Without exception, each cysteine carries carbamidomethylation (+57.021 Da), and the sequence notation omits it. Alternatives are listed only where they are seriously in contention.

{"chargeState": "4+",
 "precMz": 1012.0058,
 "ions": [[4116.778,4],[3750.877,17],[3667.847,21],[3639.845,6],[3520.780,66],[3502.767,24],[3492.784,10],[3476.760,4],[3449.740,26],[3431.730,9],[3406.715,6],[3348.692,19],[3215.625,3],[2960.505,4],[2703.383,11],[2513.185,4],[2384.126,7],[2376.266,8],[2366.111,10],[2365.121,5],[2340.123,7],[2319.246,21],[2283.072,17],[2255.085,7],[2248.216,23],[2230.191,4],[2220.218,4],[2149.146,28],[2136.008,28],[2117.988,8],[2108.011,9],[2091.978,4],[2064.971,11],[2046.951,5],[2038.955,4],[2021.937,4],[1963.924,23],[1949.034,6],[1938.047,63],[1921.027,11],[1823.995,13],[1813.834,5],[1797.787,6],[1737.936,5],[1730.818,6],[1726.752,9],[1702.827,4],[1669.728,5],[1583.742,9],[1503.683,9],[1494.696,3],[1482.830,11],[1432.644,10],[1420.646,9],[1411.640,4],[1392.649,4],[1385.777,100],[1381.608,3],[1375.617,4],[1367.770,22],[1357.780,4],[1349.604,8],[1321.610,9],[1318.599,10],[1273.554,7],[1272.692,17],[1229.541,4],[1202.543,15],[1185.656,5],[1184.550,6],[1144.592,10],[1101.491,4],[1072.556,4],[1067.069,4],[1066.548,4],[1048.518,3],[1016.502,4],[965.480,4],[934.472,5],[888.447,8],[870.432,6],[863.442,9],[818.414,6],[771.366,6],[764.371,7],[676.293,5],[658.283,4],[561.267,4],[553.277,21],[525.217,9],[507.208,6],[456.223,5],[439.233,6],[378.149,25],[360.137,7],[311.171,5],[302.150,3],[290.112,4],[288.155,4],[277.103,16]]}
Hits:
  SLSW[+15.9949]ADLVQKKIPPPFNPNVAGPDDIRNFDTAFTEE	weak
Measured neutral mass: 4043.994 Da
Peak identities: 277.103 y2 | 288.155 b3 | 290.112 int(SW[+15.9949]) | 311.171 int(PNV) | 360.137 y3-H2O | 378.149 y3 | 439.233 int(PPPF) | 456.223 int(PPFN) | 507.208 y4-H2O | 525.217 y4 | 553.277 int(PPPFN) | 561.267 b5 | 658.283 b6-H2O | 676.293 b6 | 771.366 b7-H2O | 870.432 b8-H2O | 888.447 b8 | 1016.502 b9 | 1144.592 b10 | 1229.541 y10 | 1272.692 b11 | 1321.610 y24-H2O(2+) | 1357.780 a12 | 1367.770 b12-H2O | 1385.777 b12 | 1482.830 b13 | 1669.728 y14 | 1726.752 y15 | 1797.787 y16 | 1823.995 b16 | 1921.027 b17-NH3 | 1938.047 b17 | 2149.146 b19 | 2220.218 a20 | 2230.191 b20-H2O | 2248.216 b20 | 2319.246 b21 | 2376.266 b22 | 2703.383 b25 | 3348.692 b30 | 3431.730 b31-H2O | 3449.740 b31 | 3492.784 a32 | 3502.767 b32-H2O | 3520.780 b32 | 3639.845 a33 | 3667.847 b33 | 3750.877 b34-H2O

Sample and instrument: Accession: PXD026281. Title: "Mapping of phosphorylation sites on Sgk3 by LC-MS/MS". Biological source: Homo sapiens. Recorded for this sample: strain: HEK 293T cells (expression host); material: purified recombinant Sgk3 protein; extract: GluC digest. Enzymatic digestion was performed using Glu-C. Acquisition instrument: Q Exactive. Fragment peaks have been charge-reduced to 1+ wherever their charge could be determined.